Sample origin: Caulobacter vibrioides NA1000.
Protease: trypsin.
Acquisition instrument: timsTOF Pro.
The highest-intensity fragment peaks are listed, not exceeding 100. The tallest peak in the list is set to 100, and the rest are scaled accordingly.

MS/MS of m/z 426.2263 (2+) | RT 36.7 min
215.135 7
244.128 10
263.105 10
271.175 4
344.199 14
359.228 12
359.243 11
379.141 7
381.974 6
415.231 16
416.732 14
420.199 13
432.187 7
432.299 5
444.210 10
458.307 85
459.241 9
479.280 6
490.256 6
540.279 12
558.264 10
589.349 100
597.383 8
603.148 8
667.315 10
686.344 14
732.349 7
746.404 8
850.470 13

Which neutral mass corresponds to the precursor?
850.438 Da, from (m/z − 1.00728) × 2.

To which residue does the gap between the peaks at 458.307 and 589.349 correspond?
The gap amounts to 131.042; the matching residue is methionine (M) at residue mass 131.040.

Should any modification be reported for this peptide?
None.

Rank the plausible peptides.
DFMVLAR [strong, 95%]

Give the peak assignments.
263.105 [b2], 344.199 [MVL internal], 359.243 [y3], 458.307 [y4], 589.349 [y5]

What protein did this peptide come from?
Acetylornithine aminotransferase 2 (argD2, Q9A652), residues 352 to 358.

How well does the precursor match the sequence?
Calc. m/z 426.2258, error +1.1 ppm.

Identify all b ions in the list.
b2.